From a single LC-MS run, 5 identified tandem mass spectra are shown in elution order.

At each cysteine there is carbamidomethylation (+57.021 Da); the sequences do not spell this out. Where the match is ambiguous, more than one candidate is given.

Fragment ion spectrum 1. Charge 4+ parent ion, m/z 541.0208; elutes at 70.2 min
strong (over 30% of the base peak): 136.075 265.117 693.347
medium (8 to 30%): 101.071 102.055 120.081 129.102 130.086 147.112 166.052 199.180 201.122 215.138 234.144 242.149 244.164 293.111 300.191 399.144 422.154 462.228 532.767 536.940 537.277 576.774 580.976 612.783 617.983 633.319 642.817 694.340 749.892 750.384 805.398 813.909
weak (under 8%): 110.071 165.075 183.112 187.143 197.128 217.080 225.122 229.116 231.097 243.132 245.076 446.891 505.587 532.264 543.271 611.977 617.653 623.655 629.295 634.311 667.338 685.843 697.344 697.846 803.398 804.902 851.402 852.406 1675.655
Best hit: YEELQITAGRHGDSVRN[+0.9840]SK
Match probability: 90%
Mods: deamidation on N17; Explained intensity: 55%; Neutral mass: 2160.054 Da
Matched peaks: 101.07 -> imm Q, 102.06 -> imm E, 110.07 -> imm H, 129.10 -> y1-H2O, 130.09 -> y1-NH3, 136.08 -> imm Y, 147.11 -> y1, 187.14 -> int. IT-CO, 197.13 -> int. IT-H2O, 215.14 -> int. IT, 225.12 -> int. EL-H2O, 234.14 -> y2, 242.15 -> int. LQ, 243.13 -> int. EL, 265.12 -> a2, 293.11 -> b2, 422.15 -> b3, 623.66 -> y17+++, 634.31 -> y12-NH3++, 642.82 -> y12++, 693.35 -> y13++, 749.89 -> y14++, 804.90 -> y15-H2O++, 805.40 -> y15-NH3++, 813.91 -> y15++

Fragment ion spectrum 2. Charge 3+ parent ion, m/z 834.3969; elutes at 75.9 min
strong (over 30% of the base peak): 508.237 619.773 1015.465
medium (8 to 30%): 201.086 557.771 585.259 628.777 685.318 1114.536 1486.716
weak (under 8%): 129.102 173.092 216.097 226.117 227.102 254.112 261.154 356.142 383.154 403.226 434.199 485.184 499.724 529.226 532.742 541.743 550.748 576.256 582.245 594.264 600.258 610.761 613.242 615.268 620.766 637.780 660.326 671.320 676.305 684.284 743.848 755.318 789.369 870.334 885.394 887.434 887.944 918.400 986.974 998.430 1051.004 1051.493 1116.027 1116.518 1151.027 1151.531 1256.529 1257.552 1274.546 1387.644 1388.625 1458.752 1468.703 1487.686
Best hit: EAAEQAERSQSSIVPEEEQAANK
Match probability: 99%
Mods: none; Explained intensity: 81%; Neutral mass: 2500.169 Da
Matched peaks: 129.10 -> y1-H2O, 173.09 -> a2, 201.09 -> b2, 216.10 -> int. SQ, 227.10 -> int. PE, 254.11 -> b3-H2O, 261.15 -> y2, 356.14 -> int. PEE, 383.15 -> b4-H2O, 403.23 -> y4, 434.20 -> b8-H2O++, 485.18 -> int. PEEE, 499.72 -> y9-NH3++, 508.24 -> y9++, 529.23 -> b5, 541.74 -> b10-H2O++, 550.75 -> b10++, 557.77 -> y10++, 582.25 -> b6-H2O, 585.26 -> b11-H2O++, 594.26 -> b11++, 600.26 -> b6, 613.24 -> int. PEEEQ, 628.78 -> b12-H2O++, 637.78 -> b12++, 660.33 -> y6, 684.28 -> int. PEEEQA, 685.32 -> b13-H2O++, 743.85 -> b14++, 789.37 -> y7, 885.39 -> b8, 918.40 -> y8, 986.97 -> y18++, 998.43 -> y9-NH3, 1015.47 -> y9, 1051.00 -> y19++, 1114.54 -> y10, 1151.03 -> y21++, 1151.53 -> y21++ iso1, 1256.53 -> b12-H2O, 1274.55 -> b12, 1387.64 -> b13, 1468.70 -> b14-H2O, 1486.72 -> b14

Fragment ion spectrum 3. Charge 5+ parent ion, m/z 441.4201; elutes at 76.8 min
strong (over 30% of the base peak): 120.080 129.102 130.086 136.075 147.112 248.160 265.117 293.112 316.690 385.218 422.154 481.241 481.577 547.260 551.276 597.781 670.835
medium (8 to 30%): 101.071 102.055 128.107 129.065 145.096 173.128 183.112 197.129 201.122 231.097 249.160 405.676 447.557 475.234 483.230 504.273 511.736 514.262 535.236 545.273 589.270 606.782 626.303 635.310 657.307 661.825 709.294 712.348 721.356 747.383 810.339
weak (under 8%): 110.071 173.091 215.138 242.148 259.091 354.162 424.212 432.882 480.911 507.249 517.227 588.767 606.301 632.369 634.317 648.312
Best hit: YEELQVTAGRHGDDLRN[+0.9840]TK
Match probability: 99%
Mods: deamidation on N17; Explained intensity: 72%; Neutral mass: 2202.064 Da
Matched peaks: 101.07 -> imm Q, 102.06 -> imm E, 110.07 -> imm H, 129.07 -> int. AG, 129.10 -> y1-H2O, 130.09 -> y1-NH3, 136.08 -> imm Y, 147.11 -> y1, 173.09 -> y3-H2O++, 173.13 -> int. VT-CO, 183.11 -> int. VT-H2O, 201.12 -> int. VT, 231.10 -> int. EE-CO, 242.15 -> int. LQ, 248.16 -> y2, 259.09 -> int. EE, 265.12 -> a2, 293.11 -> b2, 316.69 -> y5++, 385.22 -> int. DLR, 422.15 -> b3, 447.56 -> y12+++, 481.24 -> y13+++, 481.58 -> y13+++ iso1, 514.26 -> y14+++, 517.23 -> b4-H2O, 535.24 -> b4, 626.30 -> y11-H2O++, 632.37 -> y5, 635.31 -> y11++, 661.83 -> y12-H2O++, 670.84 -> y12++, 712.35 -> y13-H2O++, 721.36 -> y13++

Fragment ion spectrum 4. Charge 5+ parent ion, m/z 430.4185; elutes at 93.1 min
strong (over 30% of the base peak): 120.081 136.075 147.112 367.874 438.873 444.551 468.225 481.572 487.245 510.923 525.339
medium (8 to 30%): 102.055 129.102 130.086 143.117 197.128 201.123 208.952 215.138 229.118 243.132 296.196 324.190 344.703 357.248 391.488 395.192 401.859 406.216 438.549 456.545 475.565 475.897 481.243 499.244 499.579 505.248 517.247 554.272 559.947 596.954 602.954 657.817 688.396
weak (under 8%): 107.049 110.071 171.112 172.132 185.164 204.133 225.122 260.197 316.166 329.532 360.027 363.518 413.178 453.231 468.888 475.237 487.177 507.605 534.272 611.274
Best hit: ELVEFAQDDDRLREERK
Match probability: 99%
Mods: none; Explained intensity: 41%; Neutral mass: 2147.056 Da
Matched peaks: 102.06 -> a1, 120.08 -> imm F, 129.10 -> y1-H2O, 130.09 -> y1-NH3, 147.11 -> y1, 215.14 -> a2, 225.12 -> b2-H2O, 243.13 -> b2, 324.19 -> b3-H2O, 329.53 -> y7+++, 367.87 -> y8+++, 406.22 -> y9+++, 453.23 -> b4-H2O, 487.25 -> y11+++, 510.92 -> y12+++, 559.95 -> y13+++, 602.95 -> y14+++, 657.82 -> y10-NH3++

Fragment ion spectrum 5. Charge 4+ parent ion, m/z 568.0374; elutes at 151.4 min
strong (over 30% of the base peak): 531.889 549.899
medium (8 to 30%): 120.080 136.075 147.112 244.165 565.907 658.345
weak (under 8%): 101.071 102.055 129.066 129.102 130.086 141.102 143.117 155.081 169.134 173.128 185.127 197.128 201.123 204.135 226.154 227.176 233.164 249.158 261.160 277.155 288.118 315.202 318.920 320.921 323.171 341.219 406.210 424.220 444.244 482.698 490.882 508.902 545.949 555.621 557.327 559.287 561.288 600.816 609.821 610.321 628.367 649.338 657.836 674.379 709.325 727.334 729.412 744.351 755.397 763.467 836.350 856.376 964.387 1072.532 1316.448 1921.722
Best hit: LYTEGYQVPPGATYTAIEAPK
Match probability: 99%
Mods: none; Explained intensity: 37%; Neutral mass: 2268.120 Da
Matched peaks: 101.07 -> imm Q, 102.06 -> imm E, 129.10 -> y1-H2O, 130.09 -> y1-NH3, 136.08 -> imm Y, 147.11 -> y1, 226.15 -> y2-H2O, 244.17 -> y2, 249.16 -> a2, 277.16 -> b2, 288.12 -> int. TEG, 315.20 -> y3, 323.17 -> int. PPGA, 424.22 -> int. PPGAT, 444.24 -> y4, 557.33 -> y5, 561.29 -> y11++, 600.82 -> y12-H2O++, 609.82 -> y12++, 610.32 -> y12++ iso1, 628.37 -> y6, 649.34 -> y13-H2O++, 658.35 -> y13++, 727.33 -> b6, 729.41 -> y7

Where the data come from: The origin of the sample is Homo sapiens. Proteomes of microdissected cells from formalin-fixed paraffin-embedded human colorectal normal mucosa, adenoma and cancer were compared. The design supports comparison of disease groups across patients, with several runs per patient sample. Sample details: material: colorectal tissue, microdissected cells (FFPE); clinical group: normal mucosa. The digestion used trypsin. Fragmentation: HCD.